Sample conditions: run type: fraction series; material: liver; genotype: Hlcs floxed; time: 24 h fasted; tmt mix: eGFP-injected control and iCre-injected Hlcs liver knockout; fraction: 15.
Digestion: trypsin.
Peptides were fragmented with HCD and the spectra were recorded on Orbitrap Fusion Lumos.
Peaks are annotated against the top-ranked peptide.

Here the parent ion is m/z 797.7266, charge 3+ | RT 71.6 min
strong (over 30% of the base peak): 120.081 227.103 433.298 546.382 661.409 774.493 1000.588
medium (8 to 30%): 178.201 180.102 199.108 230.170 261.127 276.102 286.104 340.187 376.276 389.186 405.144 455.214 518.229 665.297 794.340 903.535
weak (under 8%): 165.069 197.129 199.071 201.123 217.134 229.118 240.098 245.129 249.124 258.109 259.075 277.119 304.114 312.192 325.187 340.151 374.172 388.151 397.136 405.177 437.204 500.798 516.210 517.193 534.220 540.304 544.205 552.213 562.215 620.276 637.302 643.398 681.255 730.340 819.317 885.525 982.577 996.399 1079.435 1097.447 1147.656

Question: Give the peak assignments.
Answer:
376.276 → y1
433.298 → y2
546.382 → y3
661.409 → y4
774.493 → y5
903.535 → y6
1000.588 → y7
500.798 → y7^2
1147.656 → y8
261.127 → b2
389.186 → b3
518.229 → b4
665.297 → b5
794.340 → b6
996.399 → b8
1097.447 → b9
643.398 → y4-18
885.525 → y6-18
982.577 → y7-18
197.129 → b2-64
325.187 → b3-64
730.340 → b6-64
1079.435 → b9-18
637.302 → a5
199.108 → internal PE-28
201.123 → internal ID-28
217.134 → internal FP-28
227.103 → internal PE
229.118 → internal ID
240.098 → internal QE-18
245.129 → internal FP
249.124 → internal TF
258.109 → internal QE
276.102 → internal M[+15.9949]Q
277.119 → internal EF
286.104 → internal SDT-18
304.114 → internal SDT
340.187 → internal PEI
374.172 → internal FPE
405.144 → internal M[+15.9949]QE
405.177 → internal QEF
455.214 → internal PEID
534.220 → internal QEFE
552.213 → internal M[+15.9949]QEF
120.081 → imm F
230.170 → intact tag

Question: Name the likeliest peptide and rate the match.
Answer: IM[+15.9949]QEFESDTFFPEIDLGK[+229.1629]
Posterior probability: 99%
Other contenders: none found

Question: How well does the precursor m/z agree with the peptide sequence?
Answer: +1.0 ppm, based on a calculated m/z of 797.7258.